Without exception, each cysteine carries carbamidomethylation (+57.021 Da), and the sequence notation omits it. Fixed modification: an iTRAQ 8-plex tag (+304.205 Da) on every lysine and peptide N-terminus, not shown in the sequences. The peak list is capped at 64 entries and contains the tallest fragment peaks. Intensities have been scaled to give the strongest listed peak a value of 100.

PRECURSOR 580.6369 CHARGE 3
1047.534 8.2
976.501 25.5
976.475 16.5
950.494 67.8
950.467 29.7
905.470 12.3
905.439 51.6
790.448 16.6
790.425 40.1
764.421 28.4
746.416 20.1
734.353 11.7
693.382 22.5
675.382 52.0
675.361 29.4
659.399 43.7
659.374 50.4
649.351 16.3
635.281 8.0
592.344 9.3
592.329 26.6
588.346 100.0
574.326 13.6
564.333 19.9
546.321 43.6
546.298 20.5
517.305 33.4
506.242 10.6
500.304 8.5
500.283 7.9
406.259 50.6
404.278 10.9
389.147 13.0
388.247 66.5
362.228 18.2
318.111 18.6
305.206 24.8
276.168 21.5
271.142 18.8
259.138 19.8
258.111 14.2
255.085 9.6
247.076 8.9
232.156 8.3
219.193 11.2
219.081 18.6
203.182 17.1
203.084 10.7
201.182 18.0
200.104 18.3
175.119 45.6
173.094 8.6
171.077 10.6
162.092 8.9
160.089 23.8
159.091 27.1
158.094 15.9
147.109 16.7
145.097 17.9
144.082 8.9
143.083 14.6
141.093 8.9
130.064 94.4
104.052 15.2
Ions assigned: y1 (175.119) | y2 (276.168) | y4 (517.305) | y5 (588.346) | y6 (659.374) | y7 (790.425) | y8 (905.439) | y9 (976.501) | y10 (1047.534) | b1 (406.259) | b2 (592.344) | b3 (693.382) | b4 (764.421) | b6 (950.494) | y1-NH3 (158.094) | y2-NH3 (259.138) | y4-NH3 (500.283) | b2-H2O (574.326) | b3-H2O (675.382) | b4-H2O (746.416) | int(AA) (143.083) | int(TA-CO) (145.097) | int(TA) (173.094) | int(AQ) (200.104) | int(MA) (203.084) | int(DM-CO) (219.081) | int(DM) (247.076) | int(AAQ) (271.142) | int(ADM) (318.111) | int(AADM) (389.147) | M immonium (104.052) | W immonium (159.091)
Hits:
- TWTAADMAAQITR (confidence 99%)
Modified residues: only the fixed ones | Elemental formula: C68[13C]7H122N21[15N]O23S | Monoisotopic mass: 1738.8979 Da | Mass error: -5.2 ppm | Intensity explained: 56% | Backbone bonds with an ion: 11 of 12 | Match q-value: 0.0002 | Precursor neutral mass: 1738.889 Da | Order not shown by the fragments: Q10-I11

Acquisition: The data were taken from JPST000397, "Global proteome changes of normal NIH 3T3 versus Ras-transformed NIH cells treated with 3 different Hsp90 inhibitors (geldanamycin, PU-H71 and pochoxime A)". Sample species: Mus musculus. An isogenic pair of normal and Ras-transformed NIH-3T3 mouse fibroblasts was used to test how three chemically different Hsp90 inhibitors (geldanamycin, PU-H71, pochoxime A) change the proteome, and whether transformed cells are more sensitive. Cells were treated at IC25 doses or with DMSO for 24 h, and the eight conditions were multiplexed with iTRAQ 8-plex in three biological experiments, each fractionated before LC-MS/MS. Sample details: material: cultured fibroblast cells; time: 24 h treatment; medium: DMEM with 10% fetal bovine serum; mixed in run: normal NIH-3T3 and Ras-transformed NIH-3T3 cells treated with vehicle (DMSO), geldanamycin, PU-H71 or pochoxime A. The proteins underwent trypsin digestion. What were the spectra measured on? TripleTOF 5600.